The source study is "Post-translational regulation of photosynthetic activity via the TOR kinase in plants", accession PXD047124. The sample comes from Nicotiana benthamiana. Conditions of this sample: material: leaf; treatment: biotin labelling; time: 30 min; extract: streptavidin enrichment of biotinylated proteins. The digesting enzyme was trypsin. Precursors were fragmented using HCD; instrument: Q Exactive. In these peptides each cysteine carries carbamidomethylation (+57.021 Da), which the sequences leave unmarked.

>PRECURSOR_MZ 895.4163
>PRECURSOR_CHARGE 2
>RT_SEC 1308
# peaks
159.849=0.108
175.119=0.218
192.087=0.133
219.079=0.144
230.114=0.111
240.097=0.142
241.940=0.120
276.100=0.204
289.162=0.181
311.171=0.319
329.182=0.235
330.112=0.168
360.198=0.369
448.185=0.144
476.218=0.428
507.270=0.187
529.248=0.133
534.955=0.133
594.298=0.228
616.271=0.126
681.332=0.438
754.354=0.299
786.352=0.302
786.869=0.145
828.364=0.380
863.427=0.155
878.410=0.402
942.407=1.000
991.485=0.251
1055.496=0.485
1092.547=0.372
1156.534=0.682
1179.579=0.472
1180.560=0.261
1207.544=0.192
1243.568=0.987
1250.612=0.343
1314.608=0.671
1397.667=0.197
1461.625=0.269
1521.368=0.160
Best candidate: VTQM(ox)ASTLNM(ox)SSFANR (99%)
Modified residues: oxidation on M4 and oxidation on M10
Formula: C72H120N22O27S2
Precursor error: +2.6 ppm
Matched peaks: y1 = 175.119; y2 = 289.162; y3 = 360.198; y4 = 507.270; y5 = 594.298; y6 = 681.332; y7 = 828.364; y8 = 942.407; y9 = 1055.496; y10 = 1156.534; y11 = 1243.568; y12 = 1314.608; y13 = 1461.625; b3 = 329.182; b4 = 476.218; y8-CH4SO = 878.410; y10-CH4SO = 1092.547; y11-CH4SO = 1179.579; y12-CH4SO = 1250.612; y14-H2O++ = 786.352; b3-H2O = 311.171; b5-H2O = 529.248; b6-H2O = 616.271; internal-M(ox)A = 219.079; internal-TQ = 230.114; internal-QM(ox) = 276.100; internal-TQM(ox)A = 448.185